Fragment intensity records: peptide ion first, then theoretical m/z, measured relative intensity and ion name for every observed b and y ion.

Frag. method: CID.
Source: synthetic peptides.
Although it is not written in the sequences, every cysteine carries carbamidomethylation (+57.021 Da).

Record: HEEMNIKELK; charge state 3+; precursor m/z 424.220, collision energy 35
• 882.4138 — 4 b7
• 875.5019 — 2 y7
• 754.3188 — 33 b6
• 744.4614 — 2 y6
• 641.2348 — 23 b5
• 630.4185 — 9 y5
• 567.2972 — 22 y9 2+
• 562.7739 — 26 b9 2+
• 527.1918 — 16 b4
• 517.3344 — 21 y4
• 506.2318 — 100 b8 2+
• 502.7759 — 13 y8 2+
• 441.7105 — 3 b7 2+
• 438.2546 — 12 y7 2+
• 396.1514 — 23 b3
• 389.2395 — 10 y3
• 372.7343 — 8 y6 2+
• 321.1210 — 2 b5 2+
• 315.7129 — 10 y5 2+
• 267.1088 — 11 b2
• 260.1969 — 54 y2
• 259.1708 — 3 y4 2+
• 195.1234 — 8 y3 2+
• 147.1128 — 12 y1

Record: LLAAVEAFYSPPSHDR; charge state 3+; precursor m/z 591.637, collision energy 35
• 830.4099 — 5 y15 2+
• 795.3744 — 1 y7
• 773.8679 — 100 y14 2+
• 738.3493 — 13 y13 2+
• 708.3423 — 2 y6
• 702.8307 — 12 y12 2+
• 653.2966 — 9 y11 2+
• 553.2567 — 2 y9 2+
• 468.3181 — 2 b5
• 369.2496 — 1 b4
• 354.6748 — 6 y6 2+
• 298.2125 — 2 b3
• 227.1754 — 7 b2

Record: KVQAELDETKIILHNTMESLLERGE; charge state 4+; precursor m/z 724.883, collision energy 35
• 1278.5995 — 6 y11
• 1271.1469 — 5 y22 2+
• 1255.6892 — 1 b11
• 1164.5565 — 14 y10
• 1147.6067 — 10 b20 2+
• 1142.6052 — 3 b10
• 1114.5649 — 3 y19 2+
• 1091.0646 — 11 b19 2+
• 1063.5088 — 24 y9
• 1057.0515 — 1 y18 2+
• 1047.5486 — 9 b18 2+
• 1014.5102 — 16 b9
• 992.5302 — 4 y17 2+
• 983.0273 — 5 b17 2+
• 942.0064 — 4 y16 2+
• 932.4683 — 52 y8
• 923.4760 — 50 y24 3+
• 917.5071 — 31 b16 2+
• 913.4625 — 24 b8
• 898.1495 — 14 b23 3+
• 890.4532 — 25 y23 3+
• 877.9589 — 28 y15 2+
• 866.9832 — 7 b15 2+
• 847.7670 — 7 y22 3+
• 846.1158 — 8 b22 3+
• 824.0880 — 4 y21 3+
• 821.4169 — 11 y14 2+
• 809.9618 — 26 b14 2+
• 803.4258 — 79 y7
• 784.4199 — 18 b7
• 781.0738 — 8 y20 3+
• 764.8748 — 18 y13 2+
• 743.3791 — 2 y19 3+
• 741.4323 — 7 b13 2+
• 727.7122 — 6 b19 3+
• 716.3937 — 55 y6
• 708.3328 — 10 y12 2+
• 705.0368 — 14 y18 3+
• 698.7015 — 57 b18 3+
• 684.8903 — 11 b12 2+
• 669.3930 — 14 b6
• 662.0226 — 30 y17 3+
• 655.6873 — 15 b17 3+
• 639.8033 — 6 y11 2+
• 628.3483 — 12 b11 2+
• 612.0071 — 32 b16 3+
• 603.3097 — 100 y5
• 585.6417 — 3 y15 3+
• 582.7819 — 2 y10 2+
• 578.3246 — 33 b15 3+
• 571.8062 — 2 b10 2+
• 556.3090 — 6 b5
• 547.9470 — 1 y14 3+
• 540.3103 — 13 b14 3+
• 532.2581 — 1 y9 2+
• 507.7588 — 4 b9 2+
• 490.2256 — 48 y4
• 472.5576 — 6 y12 3+
• 466.7378 — 2 y8 2+
• 457.2349 — 1 b8 2+
• 427.2664 — 2 b4
• 361.1830 — 10 y3
• 358.7005 — 2 y6 2+
• 356.2292 — 2 b3
• 302.1585 — 2 y5 2+
• 228.1707 — 2 b2

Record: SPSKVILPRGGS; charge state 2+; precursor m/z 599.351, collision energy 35
• 1013.6102 — 6 y10
• 926.5782 — 11 y9
• 822.5084 — 2 b8
• 798.4832 — 84 y8
• 725.4556 — 36 b7
• 699.4148 — 100 y7
• 612.3715 — 14 b6
• 586.3307 — 40 y6
• 555.8351 — 21 y11 2+
• 546.8298 — 14 b11 2+
• 518.3191 — 7 b10 2+
• 507.3087 — 34 y10 2+
• 499.2875 — 51 b5
• 489.8084 — 11 b9 2+
• 473.2467 — 44 y5
• 463.7927 — 42 y9 2+
• 400.2191 — 16 b4
• 376.1939 — 2 y4
• 293.6690 — 1 y6 2+
• 272.1241 — 5 b3
• 185.0921 — 2 b2